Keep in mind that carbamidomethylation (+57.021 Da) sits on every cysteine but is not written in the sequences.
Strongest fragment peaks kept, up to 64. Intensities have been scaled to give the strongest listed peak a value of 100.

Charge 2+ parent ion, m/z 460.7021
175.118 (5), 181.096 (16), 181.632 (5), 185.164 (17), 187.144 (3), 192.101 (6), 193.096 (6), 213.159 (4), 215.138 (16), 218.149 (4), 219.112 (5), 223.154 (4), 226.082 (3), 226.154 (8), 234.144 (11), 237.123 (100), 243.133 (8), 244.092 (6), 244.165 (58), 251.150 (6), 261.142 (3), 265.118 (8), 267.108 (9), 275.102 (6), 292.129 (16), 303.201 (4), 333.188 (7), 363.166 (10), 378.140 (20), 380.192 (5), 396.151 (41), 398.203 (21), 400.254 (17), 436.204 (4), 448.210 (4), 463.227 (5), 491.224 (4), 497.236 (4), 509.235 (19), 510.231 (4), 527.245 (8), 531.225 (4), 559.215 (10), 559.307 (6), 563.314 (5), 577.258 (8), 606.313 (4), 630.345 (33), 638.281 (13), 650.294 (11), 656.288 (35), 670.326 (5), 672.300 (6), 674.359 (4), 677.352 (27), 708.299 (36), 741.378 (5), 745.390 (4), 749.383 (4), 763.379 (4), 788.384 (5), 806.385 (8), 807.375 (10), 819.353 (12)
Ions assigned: 261.142 -> y2 | 398.203 -> y3 | 527.245 -> y4 | 656.288 -> y5 | 819.353 -> y6 | 265.118 -> b2 | 243.133 -> y2-H2O | 380.192 -> y3-H2O | 509.235 -> y4-H2O | 638.281 -> y5-H2O | 237.123 -> a2 | 378.140 -> int(EEH-H2O) | 396.151 -> int(EEH) | 559.215 -> int(YEEH)
Top hit: TYEEHIE
Probability: 0.99
Could also be: none in contention
Mods: none
Formula: C40H57N9O16
Calculated mass: 919.3923 Da
Share of listed intensity explained: 40%
Cleavages seen: 5 of 6
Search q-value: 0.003
Precursor neutral mass: 919.390 Da
Cleavage: one end was not made by the enzyme
Stretches of unproven order: I6-E7

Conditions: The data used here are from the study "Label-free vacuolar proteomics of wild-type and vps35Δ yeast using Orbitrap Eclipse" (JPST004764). Derived from Saccharomyces cerevisiae. Conditions of this sample: strain: BY4741; material: isolated vacuoles; genotype: vps35 deletion; time: stationary phase. Proteolysis was carried out with trypsin. Acquired on Orbitrap Eclipse with HCD.